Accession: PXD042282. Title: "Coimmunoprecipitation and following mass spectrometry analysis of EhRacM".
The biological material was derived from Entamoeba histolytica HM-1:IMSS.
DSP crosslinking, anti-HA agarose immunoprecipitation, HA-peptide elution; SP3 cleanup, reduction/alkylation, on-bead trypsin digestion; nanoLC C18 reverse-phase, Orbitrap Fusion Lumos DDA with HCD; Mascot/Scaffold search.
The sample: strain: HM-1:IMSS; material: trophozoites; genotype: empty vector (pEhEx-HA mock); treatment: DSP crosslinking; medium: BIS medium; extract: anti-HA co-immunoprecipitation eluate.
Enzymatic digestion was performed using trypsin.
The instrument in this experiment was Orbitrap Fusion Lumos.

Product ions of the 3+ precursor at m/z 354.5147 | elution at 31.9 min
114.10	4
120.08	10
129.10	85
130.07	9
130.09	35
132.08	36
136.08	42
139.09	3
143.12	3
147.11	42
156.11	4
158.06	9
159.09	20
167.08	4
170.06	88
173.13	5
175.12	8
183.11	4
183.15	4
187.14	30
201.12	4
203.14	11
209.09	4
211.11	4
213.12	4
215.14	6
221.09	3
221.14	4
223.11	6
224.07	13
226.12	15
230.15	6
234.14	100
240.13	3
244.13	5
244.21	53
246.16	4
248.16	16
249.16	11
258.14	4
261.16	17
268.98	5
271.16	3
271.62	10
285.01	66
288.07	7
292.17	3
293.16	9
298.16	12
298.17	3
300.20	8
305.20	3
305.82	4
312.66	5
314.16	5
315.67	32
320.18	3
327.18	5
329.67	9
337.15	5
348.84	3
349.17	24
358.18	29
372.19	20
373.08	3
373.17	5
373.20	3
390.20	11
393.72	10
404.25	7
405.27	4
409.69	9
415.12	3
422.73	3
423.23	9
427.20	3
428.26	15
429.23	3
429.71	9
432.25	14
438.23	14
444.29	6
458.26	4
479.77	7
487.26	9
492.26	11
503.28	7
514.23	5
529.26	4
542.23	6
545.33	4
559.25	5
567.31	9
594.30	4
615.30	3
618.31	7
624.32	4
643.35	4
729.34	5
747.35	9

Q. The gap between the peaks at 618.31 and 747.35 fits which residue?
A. A difference of 129.04 is observed; it matches glutamate (E), residue mass 129.04.

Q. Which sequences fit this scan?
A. WKEDLENK
Assignment confidence: firm, 99%

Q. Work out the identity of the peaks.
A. 129.10 (y1-H2O); 130.09 (y1-NH3); 147.11 (y1); 159.09 (immonium W); 244.13 (y2-NH3); 261.16 (y2); 271.62 (b4-NH3++); 298.16 (b2-NH3); 348.84 (prec-NH3+++); 372.19 (y3-H2O); 373.17 (y3-NH3); 390.20 (y3); 427.20 (b3-NH3); 429.23 (y7-H2O++); 429.71 (y7-NH3++); 438.23 (y7++); 503.28 (y4); 542.23 (b4-NH3); 559.25 (b4); 618.31 (y5); 729.34 (y6-H2O); 747.35 (y6)

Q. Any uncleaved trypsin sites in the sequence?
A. 1 missed, following K2.

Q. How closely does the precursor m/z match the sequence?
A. The theoretical m/z is 354.5136, which gives an error of +3.1 ppm.

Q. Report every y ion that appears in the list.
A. y1, y2, y3, y4, y5, y6 and y7.